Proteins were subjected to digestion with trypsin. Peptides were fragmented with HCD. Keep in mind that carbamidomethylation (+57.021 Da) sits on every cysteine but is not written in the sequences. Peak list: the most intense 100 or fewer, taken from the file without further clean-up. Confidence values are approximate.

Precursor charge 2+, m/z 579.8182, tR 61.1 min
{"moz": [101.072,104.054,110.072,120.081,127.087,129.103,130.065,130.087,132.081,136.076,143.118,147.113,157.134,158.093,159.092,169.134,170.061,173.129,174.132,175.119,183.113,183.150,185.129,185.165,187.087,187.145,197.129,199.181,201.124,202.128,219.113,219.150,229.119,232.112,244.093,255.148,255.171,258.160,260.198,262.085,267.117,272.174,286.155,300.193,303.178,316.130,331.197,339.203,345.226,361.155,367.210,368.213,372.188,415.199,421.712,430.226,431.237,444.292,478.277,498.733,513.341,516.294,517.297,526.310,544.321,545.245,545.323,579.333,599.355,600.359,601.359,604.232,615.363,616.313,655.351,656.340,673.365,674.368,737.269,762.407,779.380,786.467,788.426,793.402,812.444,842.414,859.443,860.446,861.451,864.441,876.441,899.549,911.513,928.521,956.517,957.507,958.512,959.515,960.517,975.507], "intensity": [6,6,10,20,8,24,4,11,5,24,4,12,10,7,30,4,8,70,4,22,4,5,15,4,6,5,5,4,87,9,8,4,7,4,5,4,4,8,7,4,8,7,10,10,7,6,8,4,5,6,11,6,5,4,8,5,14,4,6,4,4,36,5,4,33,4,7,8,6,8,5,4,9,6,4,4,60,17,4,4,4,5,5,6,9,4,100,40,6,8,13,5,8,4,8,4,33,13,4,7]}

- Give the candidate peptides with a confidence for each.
  SLVWELQQR - 0.99

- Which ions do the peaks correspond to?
  - immonium Q, 101.072
- y1-NH3, 158.093
- immonium W, 159.092
- a2, 173.129
- a2 iso1, 174.132
- y1, 175.119
- b2-H2O, 183.113
- b2, 201.124
- b2 iso1, 202.128
- y2-NH3, 286.155
- b3, 300.193
- y2, 303.178
- internal WE, 316.130
- internal VWE, 415.199
- y6-NH3(2+), 421.712
- y6(2+), 430.226
- y3, 431.237
- y4-H2O, 526.310
- y4, 544.321
- y4 iso1, 545.323
- y5-H2O, 655.351
- y5-NH3, 656.340
- y5, 673.365
- y5 iso1, 674.368
- y6-NH3, 842.414
- y6, 859.443
- y6 iso1, 860.446
- y6 iso2, 861.451
- y7, 958.512
- y7 iso1, 959.515
- y7 iso2, 960.517

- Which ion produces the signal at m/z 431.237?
  m/z 431.237 corresponds to y3, i.e. the last 3 residues (QQR), charge 1+.

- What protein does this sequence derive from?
  Telomerase protein component 1 (TEP1, Q99973), residues 1238 to 1246.

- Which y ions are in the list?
  y1, y2, y3, y4, y5, y6 and y7.

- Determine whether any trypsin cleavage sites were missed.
  Zero missed sites.